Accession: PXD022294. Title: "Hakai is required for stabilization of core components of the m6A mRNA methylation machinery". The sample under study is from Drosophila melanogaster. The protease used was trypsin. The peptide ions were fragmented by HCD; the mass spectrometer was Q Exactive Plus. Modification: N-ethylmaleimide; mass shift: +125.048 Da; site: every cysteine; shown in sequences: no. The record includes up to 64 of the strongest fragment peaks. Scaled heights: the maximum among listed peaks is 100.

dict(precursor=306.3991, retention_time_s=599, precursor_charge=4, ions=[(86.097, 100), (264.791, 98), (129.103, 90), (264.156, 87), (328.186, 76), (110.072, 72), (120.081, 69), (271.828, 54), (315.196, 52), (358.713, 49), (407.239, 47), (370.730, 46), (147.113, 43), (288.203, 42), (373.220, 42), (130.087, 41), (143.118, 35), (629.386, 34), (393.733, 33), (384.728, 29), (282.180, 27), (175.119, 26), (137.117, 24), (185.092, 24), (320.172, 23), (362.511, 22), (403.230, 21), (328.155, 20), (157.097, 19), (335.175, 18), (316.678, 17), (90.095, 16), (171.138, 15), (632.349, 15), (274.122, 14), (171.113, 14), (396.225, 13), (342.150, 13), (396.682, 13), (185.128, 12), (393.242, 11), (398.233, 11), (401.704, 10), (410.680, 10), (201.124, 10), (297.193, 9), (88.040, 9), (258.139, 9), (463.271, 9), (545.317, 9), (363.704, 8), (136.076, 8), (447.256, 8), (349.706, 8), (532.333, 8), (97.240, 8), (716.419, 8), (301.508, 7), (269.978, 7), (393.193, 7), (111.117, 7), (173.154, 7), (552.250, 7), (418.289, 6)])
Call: HMREEHDIR (confident, 99%)
Mods: none; Chemical formula: C49H79N19O16S; Calculated monoisotopic mass: 1221.5673 Da; Precursor error: +0.0 ppm; Matched intensity: 19%; Cleavages seen: 5 of 8; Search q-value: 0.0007; From protein: Regulatory protein zeste (Dmel\CG3548, Q9W140); Protein positions: 382-390; Measured neutral mass: 1221.567 Da
Fragment assignments: 175.119 -> y1; 288.203 -> y2; 403.230 -> y3; 362.511 -> y8^3; 342.150 -> b5^2; 410.680 -> b6^2; 274.122 -> b6^3; 86.097 -> immonium L/I; 88.040 -> immonium D; 110.072 -> immonium H